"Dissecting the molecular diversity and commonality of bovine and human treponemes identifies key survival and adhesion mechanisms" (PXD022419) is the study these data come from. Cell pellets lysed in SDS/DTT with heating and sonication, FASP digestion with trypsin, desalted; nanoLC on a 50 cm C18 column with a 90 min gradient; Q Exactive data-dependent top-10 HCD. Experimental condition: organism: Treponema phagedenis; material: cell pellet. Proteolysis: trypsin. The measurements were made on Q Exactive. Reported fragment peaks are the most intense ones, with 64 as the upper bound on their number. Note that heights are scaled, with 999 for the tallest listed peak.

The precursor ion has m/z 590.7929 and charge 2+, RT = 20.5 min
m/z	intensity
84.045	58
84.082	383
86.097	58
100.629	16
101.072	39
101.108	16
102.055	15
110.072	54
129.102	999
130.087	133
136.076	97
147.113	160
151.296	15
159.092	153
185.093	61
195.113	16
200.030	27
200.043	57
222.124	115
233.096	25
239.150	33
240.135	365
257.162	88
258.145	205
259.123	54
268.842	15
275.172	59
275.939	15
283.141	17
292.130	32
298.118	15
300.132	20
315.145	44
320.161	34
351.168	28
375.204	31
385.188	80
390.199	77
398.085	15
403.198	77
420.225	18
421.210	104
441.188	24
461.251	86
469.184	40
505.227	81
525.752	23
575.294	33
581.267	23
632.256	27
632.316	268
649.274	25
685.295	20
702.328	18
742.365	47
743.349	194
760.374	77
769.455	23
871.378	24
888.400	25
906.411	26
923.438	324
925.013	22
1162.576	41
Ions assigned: y1 147.113, y2 275.172, y3 461.251, y4 575.294, y5 632.316, y6 760.374, y7 923.438, b2 258.145, b3 421.210, b7 906.411, y1-H2O 129.102, y1-NH3 130.087, y2-H2O 257.162, y6-NH3 743.349, b2-H2O 240.135, b3-H2O 403.198, b6-H2O 702.328, b7-H2O 888.400, a1 102.055, int(YQ) 292.130, int(QGN) 300.132, int(WQ) 315.145, int(KYQ) 420.225, Imm-E-H2O 84.045, Imm-K-NH3 84.082, Imm-Q 101.072, Imm-K 101.108, Imm-Y 136.076, Imm-W 159.092
Match: EKYQGNWQK
Assignment confidence: very high
Calculated monoisotopic mass: 1179.5673 Da
Bond coverage: 7 of 8
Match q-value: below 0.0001
From protein: Alpha-1,4 glucan phosphorylase (glgP, A0A0B7H314)
Location: 396-404
Observed mass: 1179.571 Da